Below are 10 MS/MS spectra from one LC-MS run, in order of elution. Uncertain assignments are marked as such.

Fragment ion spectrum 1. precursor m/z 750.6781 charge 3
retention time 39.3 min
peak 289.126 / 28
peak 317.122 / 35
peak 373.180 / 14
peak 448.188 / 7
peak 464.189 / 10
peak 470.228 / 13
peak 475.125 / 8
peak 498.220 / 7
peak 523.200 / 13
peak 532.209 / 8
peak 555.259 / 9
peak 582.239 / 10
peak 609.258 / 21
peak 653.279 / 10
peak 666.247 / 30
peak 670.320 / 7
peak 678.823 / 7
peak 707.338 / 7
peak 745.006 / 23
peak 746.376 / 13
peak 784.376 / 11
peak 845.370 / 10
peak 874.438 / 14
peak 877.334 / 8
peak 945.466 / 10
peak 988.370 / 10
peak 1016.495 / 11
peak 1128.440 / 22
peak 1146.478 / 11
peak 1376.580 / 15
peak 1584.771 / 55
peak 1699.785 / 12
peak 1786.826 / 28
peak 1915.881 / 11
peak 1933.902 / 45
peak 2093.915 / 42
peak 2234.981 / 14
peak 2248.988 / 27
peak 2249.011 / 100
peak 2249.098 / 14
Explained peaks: 470.228 = y4+, 746.376 = y6+ +YI, 874.438 = y7+ +Q, 945.466 = y8+ +A, 1016.495 = y9+ +A, 1584.771 = y15+, 1699.785 = y16+ +D, 1786.826 = y17+ +S, 1933.902 = y18+ +F, 2093.915 = y19+ +C(+57.02), 317.122 = b2+ +(+57.02)-VC(+57.02), 464.189 = b3+ +F, 666.247 = b5+ +SD, 877.334 = b7+ +PN, 1376.580 = b13+, 678.823 = y13-NH3++, 784.376 = y15-NH3++, 1915.881 = y18-H2O+, 988.370 = b8-NH3+, 289.126 = a2+, 745.006 = precursor-NH3+++
Ranked matches:
#1 (+57.02)-VC(+57.02)FSDPNQGTAAAQYIGEHK - fairly high, 85%
#2 anything else - very low, 15%

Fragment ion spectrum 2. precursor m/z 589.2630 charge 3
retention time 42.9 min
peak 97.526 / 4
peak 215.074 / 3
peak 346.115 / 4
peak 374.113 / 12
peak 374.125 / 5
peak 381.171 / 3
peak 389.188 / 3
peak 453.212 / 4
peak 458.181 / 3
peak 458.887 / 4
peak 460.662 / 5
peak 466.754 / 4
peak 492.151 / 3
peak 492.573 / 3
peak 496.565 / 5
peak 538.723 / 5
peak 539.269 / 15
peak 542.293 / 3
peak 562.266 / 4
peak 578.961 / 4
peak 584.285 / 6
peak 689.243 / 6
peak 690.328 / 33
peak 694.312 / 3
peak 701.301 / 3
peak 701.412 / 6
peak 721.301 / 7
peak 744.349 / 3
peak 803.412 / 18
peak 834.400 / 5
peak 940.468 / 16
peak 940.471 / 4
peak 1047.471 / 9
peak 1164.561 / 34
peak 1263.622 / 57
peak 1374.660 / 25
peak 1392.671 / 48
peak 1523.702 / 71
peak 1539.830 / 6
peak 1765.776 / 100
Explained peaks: 690.328 = y6+, 803.412 = y7+ +L, 940.471 = y8+ +H, 539.269 = y9++ +H, 1164.561 = y10+ +S, 1263.622 = y11+ +V, 1392.671 = y12+ +E, 1523.702 = y13+ +M, 374.113 = b3+ +C(+39.99)VM, 1374.660 = y12-H2O+, 1765.776 = precursor+
Ranked matches:
#1 C(+39.99)VMEVSHHLGNNMVR - medium, 70%
#2 anything else - very low, 30%

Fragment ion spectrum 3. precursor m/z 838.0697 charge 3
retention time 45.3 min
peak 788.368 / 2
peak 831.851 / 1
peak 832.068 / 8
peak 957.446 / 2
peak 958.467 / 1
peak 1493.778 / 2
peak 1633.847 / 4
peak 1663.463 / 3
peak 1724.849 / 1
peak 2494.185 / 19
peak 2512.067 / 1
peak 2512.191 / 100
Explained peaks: 788.368 = y7+, 957.446 = y18++, 1493.778 = b14+, 1724.849 = b16+ +C(+57.02)A, 832.068 = precursor-H2O+++
Ranked matches:
#1 EVKD(+14.02)ISGLTHGVGWC(+57.02)APQQGAC(+57.02)K - very low, 25%
#2 E(+14.02)VKDISGLTHGVGWC(+57.02)APQQGAC(+57.02)K - very low, 10%
#3 anything else - medium, 65%

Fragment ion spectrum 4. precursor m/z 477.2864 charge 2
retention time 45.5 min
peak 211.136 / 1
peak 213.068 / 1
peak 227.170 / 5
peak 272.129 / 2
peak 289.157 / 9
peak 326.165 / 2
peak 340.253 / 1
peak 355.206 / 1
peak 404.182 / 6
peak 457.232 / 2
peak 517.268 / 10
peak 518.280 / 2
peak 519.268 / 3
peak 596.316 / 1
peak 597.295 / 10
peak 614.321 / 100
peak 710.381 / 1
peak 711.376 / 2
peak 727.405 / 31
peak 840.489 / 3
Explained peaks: -
Ranked matches: unassigned

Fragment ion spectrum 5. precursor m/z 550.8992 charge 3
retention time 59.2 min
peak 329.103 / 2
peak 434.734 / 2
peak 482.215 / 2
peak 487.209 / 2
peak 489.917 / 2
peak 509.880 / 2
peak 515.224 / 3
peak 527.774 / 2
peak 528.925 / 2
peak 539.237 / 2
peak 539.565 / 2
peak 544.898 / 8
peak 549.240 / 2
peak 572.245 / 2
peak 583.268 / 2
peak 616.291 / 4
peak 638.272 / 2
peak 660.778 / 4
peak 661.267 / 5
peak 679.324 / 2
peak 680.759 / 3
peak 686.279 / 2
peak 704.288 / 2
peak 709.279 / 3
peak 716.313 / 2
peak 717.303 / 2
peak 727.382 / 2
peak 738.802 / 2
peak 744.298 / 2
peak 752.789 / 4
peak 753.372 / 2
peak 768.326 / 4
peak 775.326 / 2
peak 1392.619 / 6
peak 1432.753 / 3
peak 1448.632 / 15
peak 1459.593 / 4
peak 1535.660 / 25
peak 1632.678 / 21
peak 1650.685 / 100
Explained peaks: 583.268 = y5+, 753.372 = y7+ +GL, 616.291 = y11++, 1448.632 = y13+ +GC(+57.02), 1535.660 = y14+ +S, 679.324 = y6-NH3+, 544.898 = precursor-H2O+++, 1650.685 = precursor+
Ranked matches:
#1 DSGC(+57.02)DVIIGLYEGSK, carrying a calcium ion in place of two protons (+37.947 Da) at an undetermined site - very low, 35%
#2 anything else - medium, 65%

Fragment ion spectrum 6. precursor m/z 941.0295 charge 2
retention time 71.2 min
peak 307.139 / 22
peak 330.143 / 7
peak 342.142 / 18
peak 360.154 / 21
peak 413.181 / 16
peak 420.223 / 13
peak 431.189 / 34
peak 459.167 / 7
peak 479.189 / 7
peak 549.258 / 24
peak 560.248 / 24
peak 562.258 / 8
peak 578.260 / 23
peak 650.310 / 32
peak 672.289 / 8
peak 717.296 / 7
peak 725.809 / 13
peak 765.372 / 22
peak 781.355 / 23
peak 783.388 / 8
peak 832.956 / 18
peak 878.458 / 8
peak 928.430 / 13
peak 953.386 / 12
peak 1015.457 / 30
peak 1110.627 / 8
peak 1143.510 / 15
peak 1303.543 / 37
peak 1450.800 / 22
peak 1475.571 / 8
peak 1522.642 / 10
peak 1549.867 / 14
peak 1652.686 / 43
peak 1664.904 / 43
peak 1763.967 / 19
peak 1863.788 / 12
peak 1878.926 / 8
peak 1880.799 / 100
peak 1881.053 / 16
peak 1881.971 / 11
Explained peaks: 1450.800 = b13+, 1549.867 = b14+ +V, 1664.904 = b15+ +D, 832.956 = b15++, 1763.967 = b16+ +V, 1881.053 = precursor+
Ranked matches:
#1 LVETLKPLVVNDEVDVV - low, 50%
#2 anything else - low, 50%

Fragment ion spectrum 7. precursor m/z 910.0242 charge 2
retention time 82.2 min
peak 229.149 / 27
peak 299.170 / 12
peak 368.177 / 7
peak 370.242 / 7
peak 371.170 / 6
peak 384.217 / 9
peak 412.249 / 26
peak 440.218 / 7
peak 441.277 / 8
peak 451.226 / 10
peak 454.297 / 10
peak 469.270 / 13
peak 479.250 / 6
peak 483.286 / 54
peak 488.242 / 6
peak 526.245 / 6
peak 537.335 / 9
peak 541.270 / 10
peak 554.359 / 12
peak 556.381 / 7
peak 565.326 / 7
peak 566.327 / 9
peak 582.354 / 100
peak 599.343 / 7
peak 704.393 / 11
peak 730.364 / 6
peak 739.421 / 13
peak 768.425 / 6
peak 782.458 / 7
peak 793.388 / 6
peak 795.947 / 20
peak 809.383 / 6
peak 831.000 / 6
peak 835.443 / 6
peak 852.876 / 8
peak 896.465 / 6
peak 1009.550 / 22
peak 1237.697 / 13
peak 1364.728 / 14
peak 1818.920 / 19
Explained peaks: 229.149 = y2+ +PI, 1237.697 = y11+, 704.393 = y13++ +AV, 768.425 = y14++ +Q, 412.249 = b4+, 483.286 = b5+ +A, 582.354 = b6+ +V, 1364.728 = b13+, 739.421 = b14++ +L, 795.947 = b15++ +L, 565.326 = b6-NH3+, 554.359 = a6+, 526.245 = PELAD internal
Ranked matches:
#1 IAVQAVPELADKELLPI - fairly high, 90%

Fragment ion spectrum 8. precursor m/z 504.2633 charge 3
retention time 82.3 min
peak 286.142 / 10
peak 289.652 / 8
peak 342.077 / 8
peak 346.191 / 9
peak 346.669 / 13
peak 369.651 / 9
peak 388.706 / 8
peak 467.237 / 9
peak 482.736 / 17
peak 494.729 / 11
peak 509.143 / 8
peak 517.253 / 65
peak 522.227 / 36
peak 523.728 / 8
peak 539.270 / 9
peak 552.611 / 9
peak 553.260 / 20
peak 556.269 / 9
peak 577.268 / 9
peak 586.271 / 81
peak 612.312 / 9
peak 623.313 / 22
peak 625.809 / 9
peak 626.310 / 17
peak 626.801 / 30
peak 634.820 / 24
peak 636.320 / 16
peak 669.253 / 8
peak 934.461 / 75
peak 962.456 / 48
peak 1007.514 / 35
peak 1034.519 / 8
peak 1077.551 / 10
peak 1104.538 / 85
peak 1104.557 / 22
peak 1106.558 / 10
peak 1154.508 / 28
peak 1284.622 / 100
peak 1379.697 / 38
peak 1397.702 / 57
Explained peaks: -
Ranked matches: no peptide assigned

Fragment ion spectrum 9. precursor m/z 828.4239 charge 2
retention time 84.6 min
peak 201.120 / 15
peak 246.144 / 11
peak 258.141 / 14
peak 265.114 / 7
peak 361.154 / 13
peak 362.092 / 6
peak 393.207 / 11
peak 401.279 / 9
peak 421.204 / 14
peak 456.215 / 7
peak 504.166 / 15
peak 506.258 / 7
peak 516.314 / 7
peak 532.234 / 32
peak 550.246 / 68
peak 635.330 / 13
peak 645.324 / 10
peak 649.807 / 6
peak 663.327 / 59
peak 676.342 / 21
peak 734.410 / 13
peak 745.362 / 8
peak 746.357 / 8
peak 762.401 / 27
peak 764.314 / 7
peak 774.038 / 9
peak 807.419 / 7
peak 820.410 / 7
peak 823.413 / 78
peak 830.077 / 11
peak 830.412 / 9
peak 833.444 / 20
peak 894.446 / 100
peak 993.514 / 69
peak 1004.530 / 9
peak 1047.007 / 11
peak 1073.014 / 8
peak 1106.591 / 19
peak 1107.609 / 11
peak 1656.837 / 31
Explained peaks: 516.314 = y4+, 676.342 = y5+ +C(+57.02), 823.413 = y6+ +F, 894.446 = y7+ +A, 993.514 = y8+ +V, 1106.591 = y9+ +I, 258.141 = b3+ +SGL, 421.204 = b4+ +Y, 550.246 = b5+ +E, 663.327 = b6+ +I, 762.401 = b7+ +V, 833.444 = b8+ +A, 532.234 = b5-H2O+, 645.324 = b6-H2O+, 734.410 = a7+
Ranked matches:
#1 SGLYEIVAFC(+57.02)D(+14.02)IVR - low, 60%
#2 SGLYEIVAFC(+57.02)DIVR(+14.02) - very low, 25%

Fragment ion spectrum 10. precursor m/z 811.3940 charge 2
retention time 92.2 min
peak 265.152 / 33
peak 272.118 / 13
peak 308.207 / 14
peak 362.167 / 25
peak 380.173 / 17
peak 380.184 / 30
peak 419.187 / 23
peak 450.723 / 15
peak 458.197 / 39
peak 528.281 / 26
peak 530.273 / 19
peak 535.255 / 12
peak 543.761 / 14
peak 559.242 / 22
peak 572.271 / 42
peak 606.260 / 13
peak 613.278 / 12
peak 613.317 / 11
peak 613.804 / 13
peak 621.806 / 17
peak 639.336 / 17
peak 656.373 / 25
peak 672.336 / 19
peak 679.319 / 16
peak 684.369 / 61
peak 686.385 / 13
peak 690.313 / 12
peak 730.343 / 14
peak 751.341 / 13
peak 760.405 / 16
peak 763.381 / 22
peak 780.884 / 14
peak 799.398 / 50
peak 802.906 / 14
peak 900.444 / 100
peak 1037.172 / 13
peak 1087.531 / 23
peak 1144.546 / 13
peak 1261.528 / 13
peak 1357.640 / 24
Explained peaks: 265.152 = y2+ +FV, 380.184 = y3+ +D, 528.281 = b5+, 684.369 = b7+ +GV, 799.398 = b8+ +D, 900.444 = b9+ +T, 1357.640 = b13+, 362.167 = y3-H2O+, 656.373 = a7+, 419.187 = GVDF internal
Ranked matches:
#1 IPVSMGVDTWGVDFV - fairly high, 90%

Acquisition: Protein cleavage by trypsin.